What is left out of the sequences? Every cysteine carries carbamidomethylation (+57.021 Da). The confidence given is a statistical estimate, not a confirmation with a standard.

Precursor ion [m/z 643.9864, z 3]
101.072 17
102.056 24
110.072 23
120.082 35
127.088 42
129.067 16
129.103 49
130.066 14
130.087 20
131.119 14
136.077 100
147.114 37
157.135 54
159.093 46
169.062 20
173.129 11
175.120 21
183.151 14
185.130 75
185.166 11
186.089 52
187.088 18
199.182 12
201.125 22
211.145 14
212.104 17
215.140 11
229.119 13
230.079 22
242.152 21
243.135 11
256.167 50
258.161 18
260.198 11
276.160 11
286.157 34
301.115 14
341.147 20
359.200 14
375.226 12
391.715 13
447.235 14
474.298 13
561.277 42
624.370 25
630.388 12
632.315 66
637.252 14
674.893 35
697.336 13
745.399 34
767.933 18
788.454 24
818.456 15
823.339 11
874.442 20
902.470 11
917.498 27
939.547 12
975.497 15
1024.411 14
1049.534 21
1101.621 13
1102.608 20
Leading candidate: VWLDPNETTEIANANSR
P(correct): 99%
Next best: none
Theoretical neutral mass: 1928.9228 Da; Mass error: +7.5 ppm; Explained intensity: 23%; Bonds covered: 8 of 16; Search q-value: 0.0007; Source protein: Large ribosomal subunit protein eL19 (RPL19A, A0A1D8PK40)
Annotated peaks:
* 632.315 = y6
* 159.093 = W immonium
* 561.277 = y5
* 286.157 = b2
* 745.399 = y7
* 102.056 = E immonium
* 175.120 = y1
* 341.147 = int(PNE)
* 874.442 = y8
* 258.161 = a2
* 975.497 = y9
* 447.235 = y4
Apparently also in the isolation window: IAALESAGVVVEK, charge 2, m/z 643.38; its peaks: y1 147.114, b2 185.130, b3 256.167, y3 375.226, y4 474.298, y6 630.388, y8 788.454, y9 917.498, y11 1101.621

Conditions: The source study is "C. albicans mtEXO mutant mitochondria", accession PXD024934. Species: Candida albicans. Conditions of this sample: material: isolated mitochondria; extract: FASP trypsin digest. The protease here was trypsin. The spectra come from LTQ Orbitrap Elite, and fragmentation was by HCD.